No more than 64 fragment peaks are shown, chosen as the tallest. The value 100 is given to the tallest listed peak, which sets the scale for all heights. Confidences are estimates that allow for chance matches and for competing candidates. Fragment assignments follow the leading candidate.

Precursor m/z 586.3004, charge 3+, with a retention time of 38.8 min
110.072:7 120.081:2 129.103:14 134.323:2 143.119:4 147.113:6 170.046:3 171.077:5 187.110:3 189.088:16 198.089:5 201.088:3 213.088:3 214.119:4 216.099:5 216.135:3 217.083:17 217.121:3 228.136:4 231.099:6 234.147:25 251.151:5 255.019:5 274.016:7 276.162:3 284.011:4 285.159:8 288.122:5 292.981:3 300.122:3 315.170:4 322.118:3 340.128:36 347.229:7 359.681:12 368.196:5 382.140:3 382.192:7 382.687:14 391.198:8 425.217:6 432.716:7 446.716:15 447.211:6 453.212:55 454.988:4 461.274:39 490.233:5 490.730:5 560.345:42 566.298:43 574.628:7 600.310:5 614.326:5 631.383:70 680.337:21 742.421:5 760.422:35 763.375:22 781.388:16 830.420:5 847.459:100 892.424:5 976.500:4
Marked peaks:
y1+: 147.113
y2+: 234.147
y3+: 347.229
y4+: 461.274
y5+: 560.345
y6+: 631.383
y7+: 760.422
y8+: 847.459
y9+: 976.500
b3+: 340.128
b4+: 453.212
b5+: 566.298
b6+: 680.337
b7+: 781.388
b7++: 391.198
y1-H2O+: 129.103
y2-H2O+: 216.135
y2-NH3+: 217.121
y7-H2O+: 742.421
y8-NH3+: 830.420
b3-H2O+: 322.118
b7-H2O+: 763.375
b7-H2O++: 382.192
b7-NH3++: 382.687
b8-H2O+: 892.424
b8-H2O++: 446.716
b8-NH3++: 447.211
b9-H2O++: 490.233
a4+: 425.217
internal ES-CO: 189.088
internal NT-H2O: 198.089
internal EA: 201.088
internal TE-H2O: 213.088
internal VN: 214.119
internal NT: 216.099
internal ES: 217.083
internal IN: 228.136
internal TE: 231.099
internal HL: 251.151
internal AVN: 285.159
internal SEA: 288.122
internal NLS: 315.170
H immonium: 110.072
b9-H2O++ M+1: 490.730
Top candidate: SDHLINTESEAVNLSK (0.99)
Modifications: none
Theoretical neutral mass: 1755.8639 Da
Intensity explained: 89%
Cleavages seen: 13 of 15
Source protein: DNA cross-link repair 1A protein (DCLRE1A, Q6PJP8)
Protein positions: 653-668
Residues whose order the peaks leave open: S1-H3

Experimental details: The biological source of the sample is Homo sapiens. The proteins were cleaved with trypsin. The experiment used HCD for fragmentation.